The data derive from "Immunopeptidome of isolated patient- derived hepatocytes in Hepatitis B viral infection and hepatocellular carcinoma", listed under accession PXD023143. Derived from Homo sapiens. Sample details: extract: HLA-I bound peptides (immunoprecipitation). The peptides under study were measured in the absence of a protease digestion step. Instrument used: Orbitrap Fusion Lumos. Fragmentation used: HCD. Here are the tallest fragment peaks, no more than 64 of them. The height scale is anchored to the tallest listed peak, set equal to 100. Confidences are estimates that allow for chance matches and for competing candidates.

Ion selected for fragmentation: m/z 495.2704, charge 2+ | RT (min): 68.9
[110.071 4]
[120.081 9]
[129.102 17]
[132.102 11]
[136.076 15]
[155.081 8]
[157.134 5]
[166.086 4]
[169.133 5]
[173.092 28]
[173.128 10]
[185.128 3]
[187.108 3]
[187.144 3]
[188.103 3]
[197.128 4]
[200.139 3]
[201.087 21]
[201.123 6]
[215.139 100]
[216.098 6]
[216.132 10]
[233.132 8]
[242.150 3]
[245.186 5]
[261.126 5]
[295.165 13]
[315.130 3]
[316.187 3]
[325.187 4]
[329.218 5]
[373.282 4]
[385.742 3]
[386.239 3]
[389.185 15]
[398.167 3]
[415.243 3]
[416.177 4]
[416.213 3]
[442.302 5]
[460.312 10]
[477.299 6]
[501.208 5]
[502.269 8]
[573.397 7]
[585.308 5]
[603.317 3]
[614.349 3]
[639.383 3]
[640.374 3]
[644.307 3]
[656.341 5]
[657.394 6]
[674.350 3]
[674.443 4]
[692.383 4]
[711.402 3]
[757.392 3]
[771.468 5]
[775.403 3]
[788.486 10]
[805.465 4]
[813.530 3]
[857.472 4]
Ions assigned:
y2-18	197.13
y2	215.14
a2	233.13
b2	261.13
y3	316.19
b3-64	325.19
b3	389.19
b4	502.27
b5-18	585.31
b5	603.32
b6-18	656.34
b6	674.35
y7-18	711.40
b7-18	757.39
b7	775.40
Peptide: M(ox)IQLTATPV
Assignment confidence: very strong
PTMs: oxidation on M1 | Theoretical neutral mass: 988.5263 Da | Error: -0.1 ppm | Explained intensity: 36% | Protein match: Bile acid-CoA:amino acid N-acyltransferase (BAAT, Q14032) | Position in protein: 1-9 | Neutral mass: 988.526 Da
Probably co-isolated: AENTLSKLL/2 at m/z 494.79, with y1 132.10, b2 201.09, y2 245.19, b3 315.13, y3 373.28, b4 416.18, y4 460.31, y5 573.40, y6 674.44, y7 788.49, b8 857.47